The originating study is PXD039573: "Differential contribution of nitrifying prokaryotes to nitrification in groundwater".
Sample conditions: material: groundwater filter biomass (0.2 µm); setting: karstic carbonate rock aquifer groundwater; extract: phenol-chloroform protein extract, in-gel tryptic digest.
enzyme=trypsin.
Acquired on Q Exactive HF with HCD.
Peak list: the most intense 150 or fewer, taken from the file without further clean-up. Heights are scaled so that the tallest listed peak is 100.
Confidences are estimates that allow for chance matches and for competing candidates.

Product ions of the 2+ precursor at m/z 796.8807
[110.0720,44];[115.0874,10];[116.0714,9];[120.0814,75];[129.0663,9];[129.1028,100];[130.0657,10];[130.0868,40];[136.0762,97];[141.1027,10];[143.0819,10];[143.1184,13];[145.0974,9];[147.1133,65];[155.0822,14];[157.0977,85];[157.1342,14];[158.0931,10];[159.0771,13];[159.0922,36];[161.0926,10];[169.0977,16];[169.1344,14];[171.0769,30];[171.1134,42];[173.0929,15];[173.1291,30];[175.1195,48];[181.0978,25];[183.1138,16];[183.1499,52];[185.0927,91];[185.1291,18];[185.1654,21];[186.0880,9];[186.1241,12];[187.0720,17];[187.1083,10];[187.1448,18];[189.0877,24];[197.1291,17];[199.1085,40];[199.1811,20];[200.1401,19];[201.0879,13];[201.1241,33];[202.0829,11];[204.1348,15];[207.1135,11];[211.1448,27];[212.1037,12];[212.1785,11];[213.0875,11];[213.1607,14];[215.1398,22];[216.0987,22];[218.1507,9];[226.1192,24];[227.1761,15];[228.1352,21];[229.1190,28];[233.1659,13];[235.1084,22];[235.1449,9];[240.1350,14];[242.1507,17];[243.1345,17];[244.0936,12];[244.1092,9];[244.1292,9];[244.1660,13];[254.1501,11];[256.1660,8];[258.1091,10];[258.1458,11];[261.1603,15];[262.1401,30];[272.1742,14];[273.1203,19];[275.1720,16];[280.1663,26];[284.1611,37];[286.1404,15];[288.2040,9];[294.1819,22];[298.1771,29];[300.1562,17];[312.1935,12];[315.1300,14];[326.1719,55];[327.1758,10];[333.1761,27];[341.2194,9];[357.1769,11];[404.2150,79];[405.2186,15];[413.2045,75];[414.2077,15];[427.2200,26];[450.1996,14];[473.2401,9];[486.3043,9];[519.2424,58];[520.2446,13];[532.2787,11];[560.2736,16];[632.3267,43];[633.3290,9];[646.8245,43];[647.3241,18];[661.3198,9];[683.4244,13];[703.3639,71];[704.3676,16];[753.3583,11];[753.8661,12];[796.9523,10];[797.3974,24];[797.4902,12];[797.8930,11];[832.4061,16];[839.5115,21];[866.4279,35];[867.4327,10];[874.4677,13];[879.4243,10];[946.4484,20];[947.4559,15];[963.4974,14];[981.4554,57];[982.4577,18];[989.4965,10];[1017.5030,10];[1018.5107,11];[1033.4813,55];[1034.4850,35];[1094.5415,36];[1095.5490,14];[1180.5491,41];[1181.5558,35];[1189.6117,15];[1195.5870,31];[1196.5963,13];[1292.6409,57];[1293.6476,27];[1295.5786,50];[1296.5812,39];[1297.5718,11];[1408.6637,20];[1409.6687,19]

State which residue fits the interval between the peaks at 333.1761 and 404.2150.
A gap of 71.0389 fits alanine (A), residue mass 71.0371.

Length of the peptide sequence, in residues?
The peptide is 15 residues long.

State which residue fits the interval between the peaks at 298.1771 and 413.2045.
The distance between the peaks is 115.0274, which fits the residue mass of aspartate (D), 115.0269.

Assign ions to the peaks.
147.1133 y_1 | 262.1401 y_2 | 333.1761 y_3 | 404.2150 y_4 | 519.2424 y_5 | 632.3267 y_6 | 703.3639 y_7 | 832.4061 y_8 | 946.4484 y_9 | 1033.4813 y_10 | 1180.5491 y_11 | 1295.5786 y_12 | 1408.6637 y_13 | 753.3583 y_14^2+ | 185.0927 b_2 | 298.1771 b_3 | 413.2045 b_4 | 560.2736 b_5 | 129.1028 y_1-H2O | 130.0868 y_1-NH3 | 244.1292 y_2-H2O | 280.1663 b_3-H2O | 157.0977 a_2 | 532.2787 a_5 | 258.1091 internal DAA | 300.1562 internal ALD | 315.1300 internal NEA | 326.1719 internal PLD | 473.2401 internal PLDF | 120.0814 imm. F | 327.1758 internal PLD iso1 | 405.2186 y_4 iso1 | 414.2077 b_4 iso1 | 520.2446 y_5 iso1 | 633.3290 y_6 iso1 | 704.3676 y_7 iso1 | 753.8661 y_14^2+ iso1 | 947.4559 y_9 iso1 | 1034.4850 y_10 iso1 | 1181.5558 y_11 iso1 | 1296.5812 y_12 iso1 | 1409.6687 y_13 iso1

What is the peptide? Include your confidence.
SPLDFSNEALDAADK [99%]

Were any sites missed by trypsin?
No site was missed.